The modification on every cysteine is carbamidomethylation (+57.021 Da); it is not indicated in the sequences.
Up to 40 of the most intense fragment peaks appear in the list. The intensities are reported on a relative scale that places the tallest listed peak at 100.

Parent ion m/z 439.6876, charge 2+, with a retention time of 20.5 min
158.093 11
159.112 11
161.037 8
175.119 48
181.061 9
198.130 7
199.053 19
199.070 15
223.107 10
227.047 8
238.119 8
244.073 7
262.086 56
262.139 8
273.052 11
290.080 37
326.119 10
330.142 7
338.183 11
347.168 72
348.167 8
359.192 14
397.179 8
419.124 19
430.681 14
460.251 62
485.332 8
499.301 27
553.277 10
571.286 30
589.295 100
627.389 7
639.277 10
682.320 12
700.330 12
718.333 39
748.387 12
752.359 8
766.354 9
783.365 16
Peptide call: CEELGDR
Confidence: 0.99
Modified residues: only the fixed ones; Precursor error: +0.8 ppm; Explained intensity: 64%; Cleavages seen: 5 of 6; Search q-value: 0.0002; From protein: Uncharacterized protein aq_1163 (aq_1163, O67227); Protein positions: 10-16; Termini: one end was not made by the enzyme
Fragment annotation: 175.119 y1, 347.168 y3, 460.251 y4, 589.295 y5, 718.333 y6, 290.080 b2, 419.124 b3, 158.093 y1-NH3, 330.142 y3-NH3, 571.286 y5-H2O, 700.330 y6-H2O, 262.086 a2, 430.681 prec-H2O++

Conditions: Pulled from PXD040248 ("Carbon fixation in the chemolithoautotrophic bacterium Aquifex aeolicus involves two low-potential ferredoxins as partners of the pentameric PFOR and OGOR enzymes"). organism=Aquifex aeolicus. Cleavage enzyme: trypsin. Spectra were recorded on Q Exactive using HCD fragmentation.